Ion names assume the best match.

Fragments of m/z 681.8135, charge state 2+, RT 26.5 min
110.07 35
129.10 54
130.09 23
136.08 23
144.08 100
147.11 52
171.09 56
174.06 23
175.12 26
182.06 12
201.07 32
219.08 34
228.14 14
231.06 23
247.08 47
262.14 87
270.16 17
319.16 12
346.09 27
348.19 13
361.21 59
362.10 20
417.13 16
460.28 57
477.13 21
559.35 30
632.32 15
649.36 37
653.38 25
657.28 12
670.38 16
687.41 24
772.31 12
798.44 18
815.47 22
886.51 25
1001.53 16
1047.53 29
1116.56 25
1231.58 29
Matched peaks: y1 = 147.11 | y2 = 262.14 | y3 = 361.21 | y4 = 460.28 | y5 = 559.35 | y6 = 687.41 | y7 = 815.47 | y8 = 886.51 | y9 = 1001.53 | y10 = 1116.56 | y11 = 1231.58 | b2 = 247.08 | b3 = 362.10 | b4 = 477.13 | y1-H2O = 129.10 | y1-NH3 = 130.09 | y6-NH3 = 670.38 | y7-NH3 = 798.44 | a2 = 219.08 | int(QV) = 228.14 | int(DD) = 231.06 | int(DDD) = 346.09 | int(DDDA) = 417.13
Sequences that fit:
* MDDDAQQVVVDK [very high]
Modifications: none
Molecular formula: C55H91N15O23S
Calculated monoisotopic mass: 1361.6133 Da
Intensity explained: 61%
Bond coverage: 11 of 11
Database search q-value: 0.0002

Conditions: The sample derives from Triticum aestivum. Sample conditions: material: protoplasts; genotype: transient expression of TaSGT1-GFP; treatment: bait TaSGT1-GFP; time: 16 h after transfection; extract: immunoprecipitation eluate. The protease used was trypsin. Peptides were fragmented with HCD.